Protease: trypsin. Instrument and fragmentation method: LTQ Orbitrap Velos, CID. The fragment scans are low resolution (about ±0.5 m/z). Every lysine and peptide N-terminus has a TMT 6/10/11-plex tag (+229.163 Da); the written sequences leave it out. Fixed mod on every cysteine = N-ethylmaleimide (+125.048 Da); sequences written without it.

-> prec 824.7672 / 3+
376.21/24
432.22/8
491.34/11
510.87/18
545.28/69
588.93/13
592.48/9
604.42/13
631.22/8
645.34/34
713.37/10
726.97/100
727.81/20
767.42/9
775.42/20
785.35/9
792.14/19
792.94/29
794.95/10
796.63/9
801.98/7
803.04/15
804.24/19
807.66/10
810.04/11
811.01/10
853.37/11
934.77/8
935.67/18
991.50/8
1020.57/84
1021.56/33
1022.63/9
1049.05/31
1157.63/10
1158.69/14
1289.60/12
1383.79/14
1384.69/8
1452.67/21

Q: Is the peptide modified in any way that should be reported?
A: No reportable modification.

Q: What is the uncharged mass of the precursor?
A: 2471.280 Da = 3 × (m/z − 1.00728).

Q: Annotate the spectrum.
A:
376.21  y1 +K
491.34  y2 +D
604.42  y3 +L
767.42  y4 +Y
1020.57  y7 +PVG
510.87  y7 2+
592.48  y8 2+ +Y
1383.79  y10 +SL
432.22  b2 +SD
545.28  b9 2+
588.93  b10 2+ +S
1289.60  b11 +L
1452.67  b12 +Y
726.97  b12 2+
775.42  b13 2+ +P
853.37  b15 2+ +VG
991.50  b17 2+ +YL
1049.05  b18 2+ +D
645.34  b4 or b11 2+
1021.56  y7 M+1
1384.69  y10 M+1

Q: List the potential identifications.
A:
* SDRGSGQGDSLYPVGYLDK - 0.99

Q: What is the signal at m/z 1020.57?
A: At m/z 1020.57: y7, corresponding to the last 7 residues (PVGYLDK), charge 1+.

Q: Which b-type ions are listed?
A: b2, b9, b10, b11, b12, b13, b15, b17 and b18.